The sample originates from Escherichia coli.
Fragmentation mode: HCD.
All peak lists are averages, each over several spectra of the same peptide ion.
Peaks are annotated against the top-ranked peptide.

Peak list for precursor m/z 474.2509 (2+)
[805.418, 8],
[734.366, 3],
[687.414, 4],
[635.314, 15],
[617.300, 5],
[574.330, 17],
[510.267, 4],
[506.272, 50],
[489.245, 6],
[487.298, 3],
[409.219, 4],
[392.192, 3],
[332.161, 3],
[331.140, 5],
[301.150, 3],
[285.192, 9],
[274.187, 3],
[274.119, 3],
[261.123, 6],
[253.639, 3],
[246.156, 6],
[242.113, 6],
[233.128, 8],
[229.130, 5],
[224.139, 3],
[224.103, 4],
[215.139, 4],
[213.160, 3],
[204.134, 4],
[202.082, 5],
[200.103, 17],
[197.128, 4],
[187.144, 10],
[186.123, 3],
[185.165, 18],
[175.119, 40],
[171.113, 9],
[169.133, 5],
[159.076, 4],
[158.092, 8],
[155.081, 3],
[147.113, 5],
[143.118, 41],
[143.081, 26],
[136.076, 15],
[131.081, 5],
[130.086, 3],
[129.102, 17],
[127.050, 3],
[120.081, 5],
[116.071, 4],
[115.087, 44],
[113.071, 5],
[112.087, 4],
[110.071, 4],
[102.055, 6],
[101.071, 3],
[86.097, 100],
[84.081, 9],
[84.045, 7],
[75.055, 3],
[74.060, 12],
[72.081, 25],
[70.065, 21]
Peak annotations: [(175.119, "y1 +R"), (246.156, "y2 +A"), (409.219, "y3 +Y"), (506.272, "y4 +P"), (253.639, "y4^2+"), (635.314, "y5 +E"), (805.418, "y7 +GI"), (143.081, "b2 +AA"), (200.103, "b3 +G"), (158.092, "y1-17"), (229.130, "y2-17"), (392.192, "y3-17"), (489.245, "y4-17"), (617.300, "y5-18"), (115.087, "a2"), (143.118, "internal GI-28"), (171.113, "internal GI"), (233.128, "internal PY-28"), (261.123, "internal PY"), (332.161, "internal PYA"), (70.065, "immonium P"), (84.045, "immonium E-18"), (86.097, "immonium L/I"), (102.055, "immonium E"), (112.087, "immonium R-17"), (136.076, "immonium Y")]
First choice: AAGIEPYAR (99%)
Bond coverage: 7 of 8 | Residues the ladder does not order: none